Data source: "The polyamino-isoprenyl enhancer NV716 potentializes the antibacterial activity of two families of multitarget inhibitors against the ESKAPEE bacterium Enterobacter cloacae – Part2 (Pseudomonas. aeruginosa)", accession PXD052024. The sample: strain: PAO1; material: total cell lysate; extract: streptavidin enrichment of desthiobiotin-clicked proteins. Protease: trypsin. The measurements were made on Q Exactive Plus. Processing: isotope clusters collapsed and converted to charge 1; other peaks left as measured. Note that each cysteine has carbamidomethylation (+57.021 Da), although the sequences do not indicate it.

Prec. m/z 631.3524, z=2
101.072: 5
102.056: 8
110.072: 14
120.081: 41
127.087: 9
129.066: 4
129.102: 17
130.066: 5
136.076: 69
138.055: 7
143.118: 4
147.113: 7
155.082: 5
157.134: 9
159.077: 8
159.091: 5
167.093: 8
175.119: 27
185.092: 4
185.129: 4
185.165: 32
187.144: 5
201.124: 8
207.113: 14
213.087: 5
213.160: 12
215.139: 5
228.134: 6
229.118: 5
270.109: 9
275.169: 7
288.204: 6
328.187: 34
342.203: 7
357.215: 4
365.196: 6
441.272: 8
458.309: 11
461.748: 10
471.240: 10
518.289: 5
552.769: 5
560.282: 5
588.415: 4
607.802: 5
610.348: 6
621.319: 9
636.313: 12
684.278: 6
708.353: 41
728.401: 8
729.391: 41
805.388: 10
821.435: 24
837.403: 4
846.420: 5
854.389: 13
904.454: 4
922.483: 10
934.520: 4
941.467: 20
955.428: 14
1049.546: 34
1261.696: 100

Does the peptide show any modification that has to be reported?
No reportable modification.

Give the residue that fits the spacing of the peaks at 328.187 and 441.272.
Measured gap 113.085 versus residue mass 113.084: a match to leucine or isoleucine (L/I).

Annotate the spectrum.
[(147.113, "y1 +K"), (275.169, "y3 +GA"), (621.319, "y7"), (708.353, "y8 +S"), (821.435, "y9 +I"), (934.520, "y10 +L"), (1049.546, "y11 +D"), (213.160, "b2 +VI"), (328.187, "b3 +D"), (441.272, "b4 +L"), (129.102, "y1-H2O"), (201.124, "y2-NH3"), (185.165, "a2"), (1261.696, "precursor"), (342.203, "int. IDL")]

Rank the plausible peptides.
VIDLISSSTAGAK, probability 99%

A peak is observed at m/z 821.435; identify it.
m/z 821.435 is labelled y9, which refers to the last 9 residues (ISSSTAGAK), charge 1+.

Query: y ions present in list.
y1, y3, y7, y8, y9, y10 and y11.

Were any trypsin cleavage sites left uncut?
No, none.

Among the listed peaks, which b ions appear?
b2, b3 and b4.